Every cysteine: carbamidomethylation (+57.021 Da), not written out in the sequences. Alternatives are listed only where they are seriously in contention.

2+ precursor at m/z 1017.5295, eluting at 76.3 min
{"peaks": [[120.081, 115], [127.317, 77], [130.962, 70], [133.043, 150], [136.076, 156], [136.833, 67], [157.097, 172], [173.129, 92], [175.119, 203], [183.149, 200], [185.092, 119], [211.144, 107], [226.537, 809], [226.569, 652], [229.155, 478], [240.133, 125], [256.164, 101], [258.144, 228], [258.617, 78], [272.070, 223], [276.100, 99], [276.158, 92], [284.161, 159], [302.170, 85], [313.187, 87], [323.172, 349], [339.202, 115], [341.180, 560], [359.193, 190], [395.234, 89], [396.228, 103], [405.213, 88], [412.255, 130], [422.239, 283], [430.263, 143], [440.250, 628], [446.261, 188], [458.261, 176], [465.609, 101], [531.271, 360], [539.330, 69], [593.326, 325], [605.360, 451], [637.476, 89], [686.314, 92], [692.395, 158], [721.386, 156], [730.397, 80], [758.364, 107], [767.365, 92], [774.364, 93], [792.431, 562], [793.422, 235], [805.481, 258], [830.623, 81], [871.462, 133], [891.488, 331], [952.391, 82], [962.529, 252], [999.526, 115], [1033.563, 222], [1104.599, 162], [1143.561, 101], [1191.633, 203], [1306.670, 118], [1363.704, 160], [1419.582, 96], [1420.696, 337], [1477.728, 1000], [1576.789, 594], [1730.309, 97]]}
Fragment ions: 276.158 (y2 +EK); 446.261 (y4 +GL); 593.326 (y5 +F); 721.386 (y6 +Q); 792.431 (y7 +A); 891.488 (y8 +V); 962.529 (y9 +A); 1033.563 (y10 +A); 1104.599 (y11 +A); 1191.633 (y12 +S); 1306.670 (y13 +D); 1363.704 (y14 +G); 1420.696 (y15 +G); 1477.728 (y16 +G); 1576.789 (y17 +V); 157.097 (b2 +GV); 258.144 (b3 +T); 359.193 (b4 +T); 458.261 (b5 +V); 1143.561 (b14); 240.133 (b3-H2O); 341.180 (b4-H2O); 440.250 (b5-H2O); 430.263 (a5); 256.164 (VVG internal); 284.161 (VTT-H2O internal); 302.170 (VTT internal); 313.187 (VVGG internal); 120.081 (imm(F))
ID: GVTTVVGGGDSAAAVAQFGLEK
Confidence: secure, 99%
Modified residues: none; Formula: C88H144N24O31; Mass error: +0.7 ppm; Bond coverage: 18 of 21; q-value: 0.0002; Protein match: Phosphoglycerate kinase (pgk, A0ABX5QUW8); Protein positions: 346-367; Taxon: Fervidobacterium changbaicum; Measured neutral mass: 2033.044 Da; Order not shown by the fragments: G1-V2, G19-L20, E21-K22

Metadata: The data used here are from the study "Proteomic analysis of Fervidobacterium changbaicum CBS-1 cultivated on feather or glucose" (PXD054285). Taxon: Fervidobacterium changbaicum. Bead-beating protein extraction, short SDS-PAGE migration, single band excision, cysteine alkylation, trypsin digestion; Exploris 480 data-dependent acquisition, label-free spectral counting. Experimental condition: strain: CBS-1; genome: CP026721. Proteolytic enzyme: trypsin. Acquired on Orbitrap Exploris 480.